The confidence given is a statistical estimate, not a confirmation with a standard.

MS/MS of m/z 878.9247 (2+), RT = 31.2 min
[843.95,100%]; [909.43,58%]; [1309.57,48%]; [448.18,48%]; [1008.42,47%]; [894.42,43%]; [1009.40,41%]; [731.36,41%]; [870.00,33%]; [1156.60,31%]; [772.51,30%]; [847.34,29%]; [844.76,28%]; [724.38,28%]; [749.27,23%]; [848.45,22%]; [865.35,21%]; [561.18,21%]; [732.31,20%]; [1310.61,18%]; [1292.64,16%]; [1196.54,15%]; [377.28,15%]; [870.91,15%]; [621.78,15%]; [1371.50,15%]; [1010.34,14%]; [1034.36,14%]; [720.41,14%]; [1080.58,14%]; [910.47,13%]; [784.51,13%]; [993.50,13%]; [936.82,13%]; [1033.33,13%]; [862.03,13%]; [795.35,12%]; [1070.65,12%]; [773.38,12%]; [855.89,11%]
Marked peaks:
561.18  y5+
724.38  y6+ +Y
795.35  y7+ +A
909.43  y8+ +N
1008.42  y9+ +V
1309.57  y12+ +DSV
772.51  y14++ +YA
377.28  b3+ +NVY
749.27  b7+
1033.33  b10+ +VNA
1196.54  b11+ +Y
731.36  b7-H2O+
1292.64  b12-NH3+
448.18  y4+ or b4+
870.00  precursor-H2O++
910.47  y8+ iso1
1310.61  y12+ iso1
Best match: NVYADSVVNAYIN(deam)GEK
Match confidence: good, 85%
Modifications: deamidation on N13
Formula: C77H117N19O28
Precursor mass error: +1.9 ppm
Bonds covered: 8 of 15
Measured neutral mass: 1755.835 Da

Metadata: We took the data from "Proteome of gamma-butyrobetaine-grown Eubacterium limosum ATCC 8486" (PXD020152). Material from Eubacterium limosum was analysed. Sample conditions: strain: ATCC 8486; genome: CP019962.1; material: cells; treatment: gamma-butyrobetaine as growth substrate; dose: 50 mM; medium: defined anaerobic low salt medium. The protease here was trypsin. What were the spectra measured on? Orbitrap Fusion. Low-resolution MS/MS; allow 0.5 m/z on fragment masses.